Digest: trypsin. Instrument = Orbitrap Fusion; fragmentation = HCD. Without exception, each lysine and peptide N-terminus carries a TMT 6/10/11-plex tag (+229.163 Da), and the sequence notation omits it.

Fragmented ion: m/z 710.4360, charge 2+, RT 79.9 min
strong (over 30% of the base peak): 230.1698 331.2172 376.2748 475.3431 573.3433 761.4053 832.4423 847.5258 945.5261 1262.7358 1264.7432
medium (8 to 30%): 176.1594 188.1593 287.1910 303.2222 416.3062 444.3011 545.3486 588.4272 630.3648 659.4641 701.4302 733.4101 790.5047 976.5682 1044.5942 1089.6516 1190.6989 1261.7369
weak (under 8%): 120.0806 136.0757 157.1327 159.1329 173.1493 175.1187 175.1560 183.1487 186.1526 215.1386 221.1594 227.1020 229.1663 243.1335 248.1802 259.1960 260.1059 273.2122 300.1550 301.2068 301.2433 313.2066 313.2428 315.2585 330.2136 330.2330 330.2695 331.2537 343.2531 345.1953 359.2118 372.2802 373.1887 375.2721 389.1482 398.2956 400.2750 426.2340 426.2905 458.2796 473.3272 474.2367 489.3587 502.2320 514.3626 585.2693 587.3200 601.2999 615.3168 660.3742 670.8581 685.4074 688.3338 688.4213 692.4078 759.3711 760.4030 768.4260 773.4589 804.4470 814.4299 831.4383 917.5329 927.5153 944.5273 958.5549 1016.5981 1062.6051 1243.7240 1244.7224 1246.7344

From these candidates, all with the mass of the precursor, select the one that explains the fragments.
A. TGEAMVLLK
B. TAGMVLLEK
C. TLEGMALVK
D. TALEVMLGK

It's C: TLEGMALVK.

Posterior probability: 99%
Peak annotations: 215.1386 internal-LE-28, 230.1698 cleaved tag, 243.1335 internal-LE, 260.1059 internal-GMA, 300.1550 internal-LEG, 303.2222 a1, 330.2330 y4^2, 331.2172 b1, 373.1887 internal-GMAL, 376.2748 y1, 389.1482 internal-EGMA, 416.3062 a2, 426.2905 b2-18, 444.3011 b2, 475.3431 y2, 545.3486 a3, 573.3433 b3, 588.4272 y3, 630.3648 b4, 659.4641 y4, 701.4302 precursor-18^2, 733.4101 a5, 761.4053 b5, 790.5047 y5, 804.4470 a6, 814.4299 b6-18, 832.4423 b6, 847.5258 y6, 917.5329 a7, 927.5153 b7-18, 945.5261 b7, 958.5549 y7-18, 976.5682 y7, 1016.5981 a8, 1044.5942 b8, 1089.6516 y8